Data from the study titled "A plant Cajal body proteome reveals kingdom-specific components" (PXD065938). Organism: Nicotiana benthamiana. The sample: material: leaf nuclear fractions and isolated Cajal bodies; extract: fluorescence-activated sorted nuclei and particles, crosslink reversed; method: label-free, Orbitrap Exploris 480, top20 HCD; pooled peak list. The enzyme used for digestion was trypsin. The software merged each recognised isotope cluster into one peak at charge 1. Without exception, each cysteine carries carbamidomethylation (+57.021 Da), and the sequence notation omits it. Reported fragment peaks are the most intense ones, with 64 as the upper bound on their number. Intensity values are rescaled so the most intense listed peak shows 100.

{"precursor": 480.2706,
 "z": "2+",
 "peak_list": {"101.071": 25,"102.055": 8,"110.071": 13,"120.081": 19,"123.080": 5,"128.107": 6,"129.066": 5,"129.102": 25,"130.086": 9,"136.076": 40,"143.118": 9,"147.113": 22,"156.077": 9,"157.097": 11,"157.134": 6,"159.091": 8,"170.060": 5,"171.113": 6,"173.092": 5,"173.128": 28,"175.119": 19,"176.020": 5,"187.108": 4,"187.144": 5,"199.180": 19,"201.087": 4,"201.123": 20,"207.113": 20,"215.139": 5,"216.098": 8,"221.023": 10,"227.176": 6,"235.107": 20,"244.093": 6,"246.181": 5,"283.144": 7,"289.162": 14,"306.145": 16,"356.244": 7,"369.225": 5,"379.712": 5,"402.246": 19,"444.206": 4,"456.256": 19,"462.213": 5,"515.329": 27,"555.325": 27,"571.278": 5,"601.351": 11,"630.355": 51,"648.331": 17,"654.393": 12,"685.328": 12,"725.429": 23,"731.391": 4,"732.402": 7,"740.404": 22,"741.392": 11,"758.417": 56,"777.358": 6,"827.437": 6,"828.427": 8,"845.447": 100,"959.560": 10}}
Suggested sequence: YAAVVSPPR
Est. probability: 95%
Formula: C44H70N12O12
Calculated monoisotopic mass: 958.5236 Da
Matched intensity: 21%
Cleavages seen: 6 of 8
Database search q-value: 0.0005
Neutral mass: 958.527 Da
Residues whose order the peaks leave open: Y1-A2
Interpreted peaks: 136.08 (imm(Y)), 175.12 (y(1)), 207.11 (a(2)), 235.11 (b(2)), 306.15 (b(3)), 369.23 (y(3)), 456.26 (y(4)), 555.33 (y(5)), 654.39 (y(6)), 725.43 (y(7))
Apparently also in the isolation window: ISQDLINR [z=2] - 201.12 (b(2)), 289.16 (y(2)), 402.25 (y(3)), 444.21 (b(4)), 515.33 (y(4)), 630.36 (y(5)), 758.42 (y(6)), 845.45 (y(7))